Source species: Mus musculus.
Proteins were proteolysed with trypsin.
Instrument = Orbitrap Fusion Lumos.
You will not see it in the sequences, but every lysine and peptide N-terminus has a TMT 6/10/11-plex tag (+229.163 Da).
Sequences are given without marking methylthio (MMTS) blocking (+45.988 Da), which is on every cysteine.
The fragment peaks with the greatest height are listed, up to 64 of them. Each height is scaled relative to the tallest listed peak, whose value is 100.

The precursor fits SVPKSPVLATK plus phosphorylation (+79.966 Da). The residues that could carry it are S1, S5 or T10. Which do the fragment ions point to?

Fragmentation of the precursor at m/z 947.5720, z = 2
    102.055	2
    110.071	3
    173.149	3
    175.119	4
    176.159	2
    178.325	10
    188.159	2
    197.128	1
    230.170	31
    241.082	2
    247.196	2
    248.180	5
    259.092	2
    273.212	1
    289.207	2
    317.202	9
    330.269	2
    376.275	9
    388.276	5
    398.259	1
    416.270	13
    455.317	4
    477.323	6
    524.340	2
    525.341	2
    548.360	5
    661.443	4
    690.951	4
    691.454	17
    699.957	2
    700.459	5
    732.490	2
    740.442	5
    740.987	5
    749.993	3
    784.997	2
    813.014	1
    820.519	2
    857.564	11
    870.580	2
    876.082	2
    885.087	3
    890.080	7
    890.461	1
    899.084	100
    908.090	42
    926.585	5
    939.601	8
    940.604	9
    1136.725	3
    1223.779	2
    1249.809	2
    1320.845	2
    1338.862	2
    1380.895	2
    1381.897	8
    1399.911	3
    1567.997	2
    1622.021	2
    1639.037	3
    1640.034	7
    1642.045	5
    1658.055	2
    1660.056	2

Take b1 at 317.202, b2 at 416.270 and b4 at 870.580: this evidence fits S5 and not S1. The assignment to S5 agrees with y2 at 477.323, y3 at 548.360 and y6 at 857.564, while the assignment to T10 does not. The modification is on S5: SVPKS[Phospho]PVLATK.

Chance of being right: 0.99
Peaks accounted for: 230.170 = cleaved tag | 289.207 = a1 | 317.202 = b1 | 376.275 = y1 | 388.276 = a2 | 398.259 = b2-H2O | 416.270 = b2 | 477.323 = y2 | 548.360 = y3 | 661.443 = y4 | 690.951 = y9-H3PO4²⁺ | 857.564 = y6 | 870.580 = b4 | 926.585 = y7-H3PO4 | 939.601 = b5-H3PO4 | 940.604 = b5-H3PO4 iso1 | 1380.895 = y9-H3PO4